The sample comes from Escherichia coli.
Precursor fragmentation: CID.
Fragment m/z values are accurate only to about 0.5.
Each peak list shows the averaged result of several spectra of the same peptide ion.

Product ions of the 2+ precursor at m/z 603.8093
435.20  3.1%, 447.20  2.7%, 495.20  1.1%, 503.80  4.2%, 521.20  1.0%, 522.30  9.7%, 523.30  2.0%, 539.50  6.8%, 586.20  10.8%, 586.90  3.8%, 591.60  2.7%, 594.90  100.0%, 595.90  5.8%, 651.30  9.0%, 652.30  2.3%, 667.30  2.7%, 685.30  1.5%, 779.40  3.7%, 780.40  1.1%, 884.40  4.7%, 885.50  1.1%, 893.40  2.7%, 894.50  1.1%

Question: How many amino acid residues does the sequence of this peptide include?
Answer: The peptide has 10 residues.

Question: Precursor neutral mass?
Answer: 1205.604 Da, calculated as (m/z − 1.00728) × 2.

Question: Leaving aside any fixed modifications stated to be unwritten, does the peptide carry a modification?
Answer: None to report.

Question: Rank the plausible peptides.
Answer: EALNKESPYR (0.99)

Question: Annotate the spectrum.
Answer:
- y3+, 435.20
- y7++, 447.20
- y8++, 503.80
- y4+, 522.30
- y4+ isotope, 523.30
- prec-H2O++, 594.90
- y5+, 651.30
- y5+ isotope, 652.30
- b6-H2O+, 667.30
- b6+, 685.30
- y6+, 779.40
- y6+ isotope, 780.40
- y7+, 893.40
- y7+ isotope, 894.50